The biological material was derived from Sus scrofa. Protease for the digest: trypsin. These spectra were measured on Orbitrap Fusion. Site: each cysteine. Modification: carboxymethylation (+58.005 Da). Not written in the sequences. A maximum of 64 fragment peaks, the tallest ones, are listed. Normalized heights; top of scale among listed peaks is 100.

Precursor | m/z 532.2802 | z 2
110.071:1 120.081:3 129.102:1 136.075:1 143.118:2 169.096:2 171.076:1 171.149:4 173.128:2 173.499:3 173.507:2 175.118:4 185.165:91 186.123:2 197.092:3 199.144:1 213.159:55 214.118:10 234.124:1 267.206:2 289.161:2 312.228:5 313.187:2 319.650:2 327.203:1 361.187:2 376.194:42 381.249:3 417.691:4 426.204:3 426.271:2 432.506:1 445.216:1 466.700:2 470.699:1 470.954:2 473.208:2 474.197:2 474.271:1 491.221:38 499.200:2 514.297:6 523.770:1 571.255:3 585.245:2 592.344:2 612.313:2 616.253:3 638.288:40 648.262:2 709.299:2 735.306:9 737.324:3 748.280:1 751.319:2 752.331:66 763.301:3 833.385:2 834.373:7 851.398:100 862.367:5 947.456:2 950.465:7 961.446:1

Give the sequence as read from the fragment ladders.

Since the precursor at m/z 532.2802 has charge 2+, its neutral mass is 1062.546 Da.

y series, read from the C-terminus, beginning at water plus a proton (19.018):
y1 175.118: +156.100 = R
y2 289.161: +114.043 = N
y3 376.194: +87.033 = S
y4 491.221: +115.027 = maybe D
y5 638.288: +147.067 = F
y6 752.331: +114.043 = N
y7 851.398: +99.067 = V
y8 950.465: +99.067 = V
Intact peptide (MH+) less the final y ion: 113.09 = L/I

b series read N-terminus first; origin at a proton (1.007):
b2 213.159: +212.152 = a mass that would fit L/I + V
b3 312.228: +99.069 = V
b4 426.271: +114.043 = N

Sequence with mass gaps: LVVNF[115.027]SNR. I and L are not distinguished.

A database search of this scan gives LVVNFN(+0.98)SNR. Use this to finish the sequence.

The gap of 115.027 is N(+0.98), calculated 115.027.
Peptide mass: 1062.546 Da (calculated).

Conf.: 99%
Marked peaks: 851.398 y7, 185.165 a2, 752.331 y6, 213.159 b2, 376.194 y3, 638.288 y5, 491.221 y4, 214.118 int(VN), 735.306 y6-NH3, 834.373 y7-NH3, 950.465 y8, 312.228 b3, 175.118 y1, 171.149 int(VV-CO), 417.691 y7-NH3 2+, 426.204 y7 2+, 120.081 immonium F, 289.161 y2, 473.208 y4-H2O, 319.650 y5 2+, 474.197 y4-NH3, 426.271 b4, 361.187 int(VNF), 186.123 int(VN-CO), 313.187 int(VVN), 833.385 y7-H2O, 199.144 int(VV), 523.770 precursor-NH3 2+